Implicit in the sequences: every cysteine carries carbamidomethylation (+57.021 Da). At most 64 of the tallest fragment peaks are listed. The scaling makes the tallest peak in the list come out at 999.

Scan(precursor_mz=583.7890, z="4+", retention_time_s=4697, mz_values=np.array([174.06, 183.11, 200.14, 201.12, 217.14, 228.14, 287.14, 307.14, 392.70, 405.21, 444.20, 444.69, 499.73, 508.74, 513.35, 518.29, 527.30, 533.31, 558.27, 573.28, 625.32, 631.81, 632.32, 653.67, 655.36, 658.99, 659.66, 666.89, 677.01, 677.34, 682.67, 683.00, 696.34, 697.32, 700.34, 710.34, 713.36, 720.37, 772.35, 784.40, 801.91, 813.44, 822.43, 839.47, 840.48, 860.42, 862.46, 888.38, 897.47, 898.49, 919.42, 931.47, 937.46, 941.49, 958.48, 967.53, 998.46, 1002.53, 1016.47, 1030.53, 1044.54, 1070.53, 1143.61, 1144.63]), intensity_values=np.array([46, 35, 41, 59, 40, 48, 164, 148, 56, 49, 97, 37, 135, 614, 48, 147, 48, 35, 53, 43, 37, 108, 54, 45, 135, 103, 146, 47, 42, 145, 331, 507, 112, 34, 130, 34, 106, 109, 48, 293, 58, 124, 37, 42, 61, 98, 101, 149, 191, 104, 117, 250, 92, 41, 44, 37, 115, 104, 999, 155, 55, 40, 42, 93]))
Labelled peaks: 307.14 = y(2), 444.20 = y(3), 772.35 = y(6), 919.42 = y(7), 1016.47 = y(8), 508.74 = y(8)^2+, 558.27 = y(9)^2+, 631.81 = y(10)^2+, 658.99 = y(16)^3+, 682.67 = y(17)^3+, 720.37 = y(18)^3+, 174.06 = b(1), 287.14 = b(2), 700.34 = b(6), 813.44 = b(7), 941.49 = b(8), 1070.53 = b(9), 697.32 = y(5)-H2O, 998.46 = y(8)-H2O, 499.73 = y(8)-H2O^2+, 573.28 = int. PFGRD, 710.34 = int. PFGRDH, 683.00 = y(17)^3+ iso1
Leading candidate: (+42.01)-MIAARDLQEFVPFGRDHCK (almost certain)
Modified residues: acetylation on the N-terminus; Theoretical neutral mass: 2331.1252 Da; Mass error: +0.7 ppm; Bonds covered: 13 of 18; Source protein: Anaphase-promoting complex subunit 1 (ANAPC1, Q9H1A4); Organism: Homo sapiens; Residues whose order the peaks leave open: A4-D6, G14-D16, C18-K19

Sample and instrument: Source organism: Homo sapiens. Peptides were fragmented with HCD.